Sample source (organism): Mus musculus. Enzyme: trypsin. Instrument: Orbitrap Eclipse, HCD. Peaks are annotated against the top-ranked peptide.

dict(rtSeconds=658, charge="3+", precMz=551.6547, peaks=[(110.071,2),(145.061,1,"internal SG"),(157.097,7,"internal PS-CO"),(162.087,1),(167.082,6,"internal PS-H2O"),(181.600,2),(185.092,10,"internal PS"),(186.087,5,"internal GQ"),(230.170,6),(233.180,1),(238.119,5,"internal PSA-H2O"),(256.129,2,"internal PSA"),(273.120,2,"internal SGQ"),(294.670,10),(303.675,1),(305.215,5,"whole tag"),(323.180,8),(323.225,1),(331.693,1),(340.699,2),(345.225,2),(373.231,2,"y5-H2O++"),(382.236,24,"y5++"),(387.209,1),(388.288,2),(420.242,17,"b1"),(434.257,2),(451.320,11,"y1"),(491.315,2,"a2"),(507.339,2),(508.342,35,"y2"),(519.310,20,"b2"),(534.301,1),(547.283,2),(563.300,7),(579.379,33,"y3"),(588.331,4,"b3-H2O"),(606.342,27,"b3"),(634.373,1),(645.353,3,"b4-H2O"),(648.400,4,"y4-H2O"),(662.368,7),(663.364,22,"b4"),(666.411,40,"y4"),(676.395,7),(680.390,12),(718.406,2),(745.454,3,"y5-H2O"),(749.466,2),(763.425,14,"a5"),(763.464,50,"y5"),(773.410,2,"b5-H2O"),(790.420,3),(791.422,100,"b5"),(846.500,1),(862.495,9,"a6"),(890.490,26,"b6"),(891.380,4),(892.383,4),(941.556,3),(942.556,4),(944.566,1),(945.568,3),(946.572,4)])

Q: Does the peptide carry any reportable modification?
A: Yes, this peptide carries a TMTpro tag on the N-terminus and a TMTpro tag on K11.

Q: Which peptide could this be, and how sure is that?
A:
1. [+304.2071]-DVSGQVPSAGK[+304.2071], probability 99%
Likely interfering peptide: [+304.2071]-EEVVGGDDSDGLR, 3+, precursor 551.28. Ions: 345.225 y3, 547.283 y5, 563.300 b2, 662.368 b3, 891.380 y9